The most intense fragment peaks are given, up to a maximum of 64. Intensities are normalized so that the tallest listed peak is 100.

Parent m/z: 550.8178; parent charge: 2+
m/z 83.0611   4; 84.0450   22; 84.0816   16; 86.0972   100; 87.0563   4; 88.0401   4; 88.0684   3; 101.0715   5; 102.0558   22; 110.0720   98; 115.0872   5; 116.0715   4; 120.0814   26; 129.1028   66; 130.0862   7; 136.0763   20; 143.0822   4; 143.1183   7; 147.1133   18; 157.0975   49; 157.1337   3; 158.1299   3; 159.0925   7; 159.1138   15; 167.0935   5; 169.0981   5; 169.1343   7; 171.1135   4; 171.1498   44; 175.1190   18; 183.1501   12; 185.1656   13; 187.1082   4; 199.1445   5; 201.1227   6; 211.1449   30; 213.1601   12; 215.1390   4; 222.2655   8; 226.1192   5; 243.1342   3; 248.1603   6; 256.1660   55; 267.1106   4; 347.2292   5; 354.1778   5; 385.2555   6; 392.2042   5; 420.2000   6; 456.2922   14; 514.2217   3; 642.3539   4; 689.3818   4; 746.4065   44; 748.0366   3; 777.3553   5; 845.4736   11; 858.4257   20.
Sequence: GVVVGAGS(fo)VVTK [85%]
Mods: formylation on S8
Elemental formula: C48H85N13O16
Calculated monoisotopic mass: 1099.6237 Da
Mass error: -2.4 ppm
Share of listed intensity explained: 32%
Cleavages seen: 7 of 11
Protein: Maltose/galactoside acetyltransferase domain-containing protein (SMACR_08658, A0A8S8ZKL0)
Order taken from the database: G1-V2, A6-V9
Fragment matches:
  84.0816 immonium K-NH3
  129.1028 a2
  130.0862 y1-NH3
  147.1133 y1
  157.0975 b2
  248.1603 y2
  256.1660 b3
  347.2292 y3
  689.3818 y7
  746.4065 y8
  845.4736 y9

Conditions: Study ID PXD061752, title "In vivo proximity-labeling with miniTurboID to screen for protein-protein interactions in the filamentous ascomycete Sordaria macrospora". Sampled organism(s): Sordaria macrospora. Enzyme: trypsin. For these measurements the instrument was Q Exactive HF. These are deconvoluted peaks, so an ion of higher charge, the precursor included, can appear at its 1+ m/z.